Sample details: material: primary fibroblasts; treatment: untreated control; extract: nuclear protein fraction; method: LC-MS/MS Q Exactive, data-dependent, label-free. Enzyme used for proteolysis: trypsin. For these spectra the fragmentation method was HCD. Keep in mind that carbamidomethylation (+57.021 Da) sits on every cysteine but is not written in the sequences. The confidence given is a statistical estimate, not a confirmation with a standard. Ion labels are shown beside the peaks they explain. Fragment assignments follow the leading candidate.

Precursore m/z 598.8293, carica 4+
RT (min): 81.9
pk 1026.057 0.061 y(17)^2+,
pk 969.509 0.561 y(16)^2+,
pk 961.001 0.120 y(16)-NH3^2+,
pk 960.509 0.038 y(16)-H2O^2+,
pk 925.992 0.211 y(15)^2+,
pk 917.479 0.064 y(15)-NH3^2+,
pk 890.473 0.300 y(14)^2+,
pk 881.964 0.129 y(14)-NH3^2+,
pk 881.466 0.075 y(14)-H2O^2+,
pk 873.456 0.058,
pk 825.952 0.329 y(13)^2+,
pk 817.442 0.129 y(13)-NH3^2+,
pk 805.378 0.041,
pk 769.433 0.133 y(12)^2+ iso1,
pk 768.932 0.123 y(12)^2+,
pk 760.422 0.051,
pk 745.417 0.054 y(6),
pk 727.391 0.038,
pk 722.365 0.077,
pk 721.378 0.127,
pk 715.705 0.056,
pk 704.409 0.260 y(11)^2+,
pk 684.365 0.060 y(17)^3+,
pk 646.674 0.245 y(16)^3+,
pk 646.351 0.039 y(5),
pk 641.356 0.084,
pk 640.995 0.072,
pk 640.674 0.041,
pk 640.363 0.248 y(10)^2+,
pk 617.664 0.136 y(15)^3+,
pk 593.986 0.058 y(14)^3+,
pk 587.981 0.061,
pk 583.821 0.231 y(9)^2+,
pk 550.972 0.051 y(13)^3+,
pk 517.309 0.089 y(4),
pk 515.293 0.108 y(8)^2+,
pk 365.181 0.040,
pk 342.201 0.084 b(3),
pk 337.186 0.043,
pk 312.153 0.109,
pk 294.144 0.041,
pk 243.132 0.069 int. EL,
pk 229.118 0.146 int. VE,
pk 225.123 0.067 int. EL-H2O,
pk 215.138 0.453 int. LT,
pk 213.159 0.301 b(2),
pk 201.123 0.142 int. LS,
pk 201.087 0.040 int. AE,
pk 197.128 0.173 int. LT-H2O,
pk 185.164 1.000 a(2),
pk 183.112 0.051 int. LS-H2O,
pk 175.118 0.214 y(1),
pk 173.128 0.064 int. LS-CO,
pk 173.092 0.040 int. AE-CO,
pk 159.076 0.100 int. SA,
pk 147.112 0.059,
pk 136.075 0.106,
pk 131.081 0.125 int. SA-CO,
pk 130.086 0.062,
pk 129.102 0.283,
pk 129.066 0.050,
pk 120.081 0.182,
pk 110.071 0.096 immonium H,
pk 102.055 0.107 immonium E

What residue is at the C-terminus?
Arginine, i.e. R.

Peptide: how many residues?
20 amino acid residues.

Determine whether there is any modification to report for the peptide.
The answer is no.

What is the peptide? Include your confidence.
LVELSAENEKLHQRVEQLTR, 0.99